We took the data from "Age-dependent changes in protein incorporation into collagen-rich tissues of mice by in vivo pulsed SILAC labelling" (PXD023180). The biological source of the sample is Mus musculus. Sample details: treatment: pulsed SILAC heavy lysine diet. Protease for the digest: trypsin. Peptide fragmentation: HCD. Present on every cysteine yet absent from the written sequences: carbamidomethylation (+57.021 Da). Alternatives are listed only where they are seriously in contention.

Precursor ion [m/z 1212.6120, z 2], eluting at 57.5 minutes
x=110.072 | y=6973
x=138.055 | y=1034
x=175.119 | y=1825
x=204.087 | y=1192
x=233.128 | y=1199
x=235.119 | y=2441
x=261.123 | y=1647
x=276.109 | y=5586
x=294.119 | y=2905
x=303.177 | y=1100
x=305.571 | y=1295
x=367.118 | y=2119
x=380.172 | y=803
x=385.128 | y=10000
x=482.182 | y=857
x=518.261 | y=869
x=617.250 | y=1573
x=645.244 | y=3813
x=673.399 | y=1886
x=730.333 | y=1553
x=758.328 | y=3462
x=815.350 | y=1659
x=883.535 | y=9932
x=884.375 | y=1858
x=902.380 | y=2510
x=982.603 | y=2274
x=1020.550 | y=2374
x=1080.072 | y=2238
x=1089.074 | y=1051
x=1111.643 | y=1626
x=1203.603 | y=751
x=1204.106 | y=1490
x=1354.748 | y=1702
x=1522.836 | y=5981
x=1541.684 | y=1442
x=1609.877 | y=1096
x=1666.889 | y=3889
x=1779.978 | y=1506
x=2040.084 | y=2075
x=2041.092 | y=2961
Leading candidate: SCHPYLGSPAGWEVPIGSLIQR (prob. 99%)
Molecular formula: C109H166N30O31S | Monoisotopic mass: 2423.2056 Da | Bonds covered: 14 of 21 | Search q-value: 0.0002 | Source protein: Melanotransferrin (Meltf, Q9R0R1) | Species: Mus musculus | Stretches of unproven order: S1-C2, P9-A10, G11-W12, P15-I16, G17-I20
Fragment assignments: 110.07 -> imm H, 175.12 -> y_1, 233.13 -> int PY-CO, 235.12 -> int HP, 261.12 -> int PY, 303.18 -> y_2, 367.12 -> b_3-H2O, 385.13 -> b_3, 482.18 -> b_4, 518.26 -> int PYLGS, 617.25 -> a_5, 645.24 -> b_5, 673.40 -> y_6, 730.33 -> a_6, 758.33 -> b_6, 815.35 -> b_7, 883.54 -> y_8, 884.38 -> b_8-H2O, 902.38 -> b_8, 982.60 -> y_9, 1020.55 -> y_19^2, 1080.07 -> y_20-H2O^2, 1089.07 -> y_20^2, 1111.64 -> y_10, 1203.60 -> prec-H2O^2, 1204.11 -> prec-NH3^2, 1354.75 -> y_12, 1522.84 -> y_14, 1541.68 -> b_14, 1609.88 -> y_15, 1666.89 -> y_16, 1779.98 -> y_17, 2040.08 -> y_19, 2041.09 -> y_19 iso1